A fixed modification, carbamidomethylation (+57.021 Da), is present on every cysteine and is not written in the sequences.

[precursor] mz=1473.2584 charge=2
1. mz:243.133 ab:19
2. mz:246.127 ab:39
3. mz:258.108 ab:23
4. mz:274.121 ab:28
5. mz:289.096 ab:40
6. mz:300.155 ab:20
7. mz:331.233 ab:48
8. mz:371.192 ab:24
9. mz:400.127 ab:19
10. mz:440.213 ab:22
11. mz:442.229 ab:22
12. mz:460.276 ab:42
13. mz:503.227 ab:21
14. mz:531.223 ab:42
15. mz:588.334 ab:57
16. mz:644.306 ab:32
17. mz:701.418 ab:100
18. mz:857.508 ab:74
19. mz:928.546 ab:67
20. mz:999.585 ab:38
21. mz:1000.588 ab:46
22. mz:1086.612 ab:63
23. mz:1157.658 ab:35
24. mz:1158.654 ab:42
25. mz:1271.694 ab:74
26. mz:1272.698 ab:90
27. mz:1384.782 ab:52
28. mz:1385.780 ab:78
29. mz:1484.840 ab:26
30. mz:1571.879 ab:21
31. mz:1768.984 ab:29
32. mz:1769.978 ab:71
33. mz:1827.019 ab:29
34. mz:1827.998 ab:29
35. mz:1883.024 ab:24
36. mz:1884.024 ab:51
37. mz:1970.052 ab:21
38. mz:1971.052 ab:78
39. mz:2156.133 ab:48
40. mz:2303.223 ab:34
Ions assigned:
- 243.133: b2
- 246.127: internal CI-CO
- 258.108: internal QE
- 274.121: internal CI
- 289.096: internal GAC
- 300.155: b3
- 331.233: y3
- 371.192: b4
- 442.229: internal IQEA
- 460.276: y4
- 503.227: a5
- 531.223: b5
- 588.334: y5
- 644.306: b6
- 701.418: y6
- 857.508: y8
- 928.546: y9
- 999.585: y10
- 1000.588: y10 13C
- 1086.612: y11
- 1157.658: y12
- 1158.654: y12 13C
- 1271.694: y13
- 1272.698: y13 13C
- 1384.782: y14
- 1385.780: y14 13C
- 1768.984: y18
- 1883.024: y20
- 1884.024: y20 13C
- 1970.052: y21
Candidates, best first:
* LEGACIFGQSGGPTSVINASAAGVIQEALK 0.99
Elemental formula: C127H209N35O43S | Intensity explained: 78% | Cleavages seen: 19 of 29 | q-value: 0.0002 | From protein: Pyrophosphate--fructose 6-phosphate 1-phosphotransferase (pfp, A3DCA6) | Protein's organism: Acetivibrio thermocellus | Residues whose order the peaks leave open: L1-E2, F7-Q9, P13-V16, G23-V24, A28-K30

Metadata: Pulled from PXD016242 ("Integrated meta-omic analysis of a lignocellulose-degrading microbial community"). Sample details: organism: SEM1b microbial consortium (Ruminiclostridium thermocellum, Coprothermobacter proteolyticus, Methanothermobacter thermautotrophicus and others); material: cells from culture; medium: spruce cellulose medium; time: 13 h. The proteins were cleaved with trypsin. Mass spectrometer Q Exactive, fragmentation HCD.